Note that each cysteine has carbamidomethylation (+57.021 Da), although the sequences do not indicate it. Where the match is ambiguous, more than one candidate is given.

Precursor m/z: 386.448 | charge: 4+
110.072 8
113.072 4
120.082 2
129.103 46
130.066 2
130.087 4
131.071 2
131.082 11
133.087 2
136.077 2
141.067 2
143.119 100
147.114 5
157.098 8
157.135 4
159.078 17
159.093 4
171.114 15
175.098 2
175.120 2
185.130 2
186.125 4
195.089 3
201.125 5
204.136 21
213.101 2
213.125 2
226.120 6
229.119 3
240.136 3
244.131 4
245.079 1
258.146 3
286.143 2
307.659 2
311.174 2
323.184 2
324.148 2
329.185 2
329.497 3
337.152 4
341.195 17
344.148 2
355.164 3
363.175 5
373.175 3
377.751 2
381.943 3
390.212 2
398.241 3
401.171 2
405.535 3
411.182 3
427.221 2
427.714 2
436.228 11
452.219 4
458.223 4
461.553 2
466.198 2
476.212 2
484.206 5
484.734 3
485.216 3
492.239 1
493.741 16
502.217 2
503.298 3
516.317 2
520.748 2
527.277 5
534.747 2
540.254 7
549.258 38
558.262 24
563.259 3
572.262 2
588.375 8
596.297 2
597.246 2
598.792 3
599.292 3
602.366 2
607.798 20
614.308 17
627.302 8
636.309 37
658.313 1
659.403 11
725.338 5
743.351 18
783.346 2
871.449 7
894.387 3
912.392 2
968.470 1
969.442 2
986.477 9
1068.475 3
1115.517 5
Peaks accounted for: 143.12 -> a2, 129.10 -> y1-H2O, 549.26 -> y9-H2O 2+, 636.31 -> y11 2+, 558.26 -> y9 2+, 204.14 -> y2, 607.80 -> y10 2+, 743.35 -> y6, 341.20 -> y3, 614.31 -> y5, 159.08 -> int(TG), 493.74 -> y8 2+, 171.11 -> b2, 131.08 -> int(TG-CO), 436.23 -> y7 2+, 986.48 -> y8, 627.30 -> y11-H2O 2+, 157.10 -> int(GV), 110.07 -> H immonium, 871.45 -> y7, 147.11 -> y1, 1115.52 -> y9, 725.34 -> y6-H2O, 527.28 -> y4, 201.13 -> int(VE-CO), 363.18 -> y6-H2O 2+, 244.13 -> int(DK), 458.22 -> y12 3+, 186.13 -> y2-H2O, 130.09 -> y1-NH3, 159.09 -> W immonium, 195.09 -> int(HG), 381.94 -> p-H2O 4+, 484.73 -> y8-H2O 2+, 599.29 -> y10-H2O 2+ isotope, 598.79 -> y10-H2O 2+, 258.15 -> int(KE), 240.14 -> int(KE-H2O), 229.12 -> int(VE), 411.18 -> int(SWH), 373.18 -> int(EDK), 329.50 -> y8 3+, 355.16 -> int(EDK-H2O), 405.54 -> y10 3+, 323.18 -> y3-H2O, 427.71 -> y7-NH3 2+, 502.22 -> int(EDKE), 324.15 -> int(WH), 141.07 -> int(TG-H2O), 969.44 -> y8-NH3, 427.22 -> y7-H2O 2+, 596.30 -> y5-H2O, 286.14 -> int(GVE), 311.17 -> b4-H2O, 329.19 -> b4, 344.15 -> int(VED), 307.66 -> y5 2+, 401.17 -> int(GVED), 968.47 -> y8-H2O, 245.08 -> int(ED)
Peptide candidates:
- GITGVEDKESWHGK - 0.99
Modified residues: none | Elemental formula: C67H103N19O23 | Monoisotopic mass: 1541.7474 Da | Protein: Transketolase (TKT, P29401) | Position in protein: 247-260 | Organism: Homo sapiens | Precursor neutral mass: 1541.763 Da

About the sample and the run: Origin (species): Homo sapiens. The digesting enzyme was trypsin. The fragments were produced by HCD.